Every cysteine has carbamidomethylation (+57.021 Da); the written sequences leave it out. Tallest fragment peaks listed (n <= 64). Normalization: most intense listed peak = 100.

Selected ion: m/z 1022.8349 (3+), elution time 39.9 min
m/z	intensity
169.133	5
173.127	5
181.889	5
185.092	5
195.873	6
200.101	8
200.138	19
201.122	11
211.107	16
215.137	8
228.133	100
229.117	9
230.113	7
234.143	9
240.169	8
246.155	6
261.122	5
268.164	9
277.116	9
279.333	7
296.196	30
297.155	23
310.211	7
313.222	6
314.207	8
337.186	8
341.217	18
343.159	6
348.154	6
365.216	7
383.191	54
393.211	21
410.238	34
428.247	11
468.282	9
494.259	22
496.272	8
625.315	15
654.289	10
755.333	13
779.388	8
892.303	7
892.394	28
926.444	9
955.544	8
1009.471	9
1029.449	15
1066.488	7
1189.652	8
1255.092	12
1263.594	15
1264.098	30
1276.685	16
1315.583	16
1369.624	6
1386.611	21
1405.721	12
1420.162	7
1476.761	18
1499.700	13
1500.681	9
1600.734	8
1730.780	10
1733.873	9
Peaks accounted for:
ion	m/z
y2	234.143
y4	494.259
y5	654.289
y6	755.333
y7	892.394
y8	1029.449
y11	1315.583
y12	1386.611
y13	1499.700
y14	1600.734
y23 2+	1263.594
b2	228.133
b3	341.217
b4	428.247
y23-NH3 2+	1255.092
b2-NH3	211.107
b4-H2O	410.238
a2	200.138
a3	313.222
internal-IS-CO	173.127
internal-QA	200.101
internal-IS	201.122
internal-TL	215.137
internal-ID	229.117
internal-PY	261.122
internal-LPG	268.164
internal-ISL-H2O	296.196
internal-ISL	314.207
internal-PYS	348.154
internal-PGID	383.191
internal-PGIDL	496.272
internal-PGIDLE	625.315
y23 2+ iso1	1264.098
Top hit: LNISLPGIDLETAETLASQAHHTCPYSK (confidence 99%)
Modified residues: only the fixed ones | Chemical formula: C133H212N36O45S | Mass error: -9.8 ppm | Matched intensity: 68% | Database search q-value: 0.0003 | Measured neutral mass: 3065.483 Da | Order not shown by the fragments: L1-N2, P6-E14, S18-A20, P25-Y26, S27-K28

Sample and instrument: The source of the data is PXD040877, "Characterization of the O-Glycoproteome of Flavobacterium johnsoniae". Organism(s): Flavobacterium johnsoniae UW101. Recorded for this sample: strain: UW101; material: soluble fraction; extract: SDS-PAGE gel bands, trypsin digest. Proteins were cut into peptides with trypsin. For these measurements the instrument was Orbitrap Fusion Lumos.